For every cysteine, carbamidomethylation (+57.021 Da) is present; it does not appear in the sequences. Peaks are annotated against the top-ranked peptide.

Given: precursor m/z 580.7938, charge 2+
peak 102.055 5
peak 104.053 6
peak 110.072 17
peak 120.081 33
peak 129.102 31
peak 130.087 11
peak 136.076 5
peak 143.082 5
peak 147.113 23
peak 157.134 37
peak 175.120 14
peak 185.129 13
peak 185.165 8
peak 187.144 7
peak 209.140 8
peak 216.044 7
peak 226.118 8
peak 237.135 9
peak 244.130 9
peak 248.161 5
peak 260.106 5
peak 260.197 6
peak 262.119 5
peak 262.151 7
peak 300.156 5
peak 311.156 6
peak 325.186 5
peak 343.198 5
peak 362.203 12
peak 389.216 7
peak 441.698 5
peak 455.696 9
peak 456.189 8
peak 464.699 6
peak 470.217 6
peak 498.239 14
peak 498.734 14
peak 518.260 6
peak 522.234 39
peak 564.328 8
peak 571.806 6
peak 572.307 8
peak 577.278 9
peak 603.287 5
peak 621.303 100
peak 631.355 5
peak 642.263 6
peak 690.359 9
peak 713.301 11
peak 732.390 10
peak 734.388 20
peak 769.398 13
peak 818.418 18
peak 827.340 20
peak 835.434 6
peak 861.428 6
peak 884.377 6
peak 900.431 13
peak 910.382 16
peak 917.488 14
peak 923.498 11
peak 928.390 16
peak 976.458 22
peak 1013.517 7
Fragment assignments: imm(E) at 102.055, y1-H2O at 129.102, y1-NH3 at 130.087, y1 at 147.113, a2 at 157.134, b2 at 185.129, b3 at 300.156, y3 at 389.216, y4 at 518.260, y6 at 732.390, y7 at 861.428, y8 at 976.458
Proposed peptide: ALDETLENQK
Conf.: high
Modifications: none; Error: +0.8 ppm; Bonds covered: 6 of 9; Species: Mus musculus; Precursor neutral mass: 1159.573 Da; Residues the ladder does not order: A1-L2, T5-L6, N8-Q9

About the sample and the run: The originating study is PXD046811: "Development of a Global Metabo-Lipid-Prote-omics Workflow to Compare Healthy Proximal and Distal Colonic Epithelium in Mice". The biological source of the sample is Mus musculus. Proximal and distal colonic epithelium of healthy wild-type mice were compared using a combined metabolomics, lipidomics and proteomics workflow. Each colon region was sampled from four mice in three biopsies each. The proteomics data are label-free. Sample conditions: genotype: wild type; health: healthy. Peptides were produced with trypsin as the protease. Data were collected with HCD fragmentation on Q Exactive HF-X.